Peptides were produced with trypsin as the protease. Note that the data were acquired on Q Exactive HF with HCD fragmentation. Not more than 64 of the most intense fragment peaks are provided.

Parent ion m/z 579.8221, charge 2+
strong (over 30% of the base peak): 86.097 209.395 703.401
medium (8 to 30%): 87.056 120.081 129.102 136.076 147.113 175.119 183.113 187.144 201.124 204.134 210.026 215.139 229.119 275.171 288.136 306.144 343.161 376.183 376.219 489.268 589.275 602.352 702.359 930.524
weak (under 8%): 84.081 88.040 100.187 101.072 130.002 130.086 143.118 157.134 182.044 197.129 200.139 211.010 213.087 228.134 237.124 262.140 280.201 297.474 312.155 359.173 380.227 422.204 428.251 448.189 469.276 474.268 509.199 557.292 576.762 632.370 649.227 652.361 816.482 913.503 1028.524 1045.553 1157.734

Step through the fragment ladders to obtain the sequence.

The precursor sits at m/z 579.8221 with charge 2+, so the neutral mass is 1157.630 Da.

y series, read from the C-terminus, beginning at water plus a proton (19.018):
y1 147.113: +128.095 = K
y2 262.140: +115.027 = D
y3 376.183: +114.043 = N
y4 489.268: +113.085 = L/I
y5 602.352: +113.084 = L/I
y6 703.401: +101.049 = T
y7 816.482: +113.081 = L/I
y8 930.524: +114.042 = N
y9 1045.553: +115.029 = D
The last y ion falls 113.08 short of MH+, which corresponds to L/I

From the N-terminus, the b series, with one proton (1.007) as its origin:
b2 229.119: +228.112 = a gap (could be D + L/I, or E + V, or M + P, in either order)
b3 343.161: +114.042 = N
b5 557.292: +214.131 = a gap (could be L/I + T, in either order)

Peptide matched to the spectrum: LDNLTIINDK, computed mass 1157.629 Da. These steps cannot tell L from I.

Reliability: 99%
Assignments:
  84.081 immonium K-NH3
  86.097 immonium L/I
  87.056 immonium N
  88.040 immonium D
  129.102 y1-H2O
  130.086 y1-NH3
  147.113 y1
  187.144 internal LT-CO
  197.129 internal LT-H2O
  200.139 internal NL-CO
  201.124 a2
  215.139 internal LT
  228.134 internal NL
  229.119 b2
  262.140 y2
  343.161 b3
  376.183 y3
  489.268 y4
  557.292 b5
  602.352 y5
  652.361 b6-H2O
  703.401 y6
  816.482 y7
  913.503 y8-NH3
  930.524 y8
  1028.524 y9-NH3
  1045.553 y9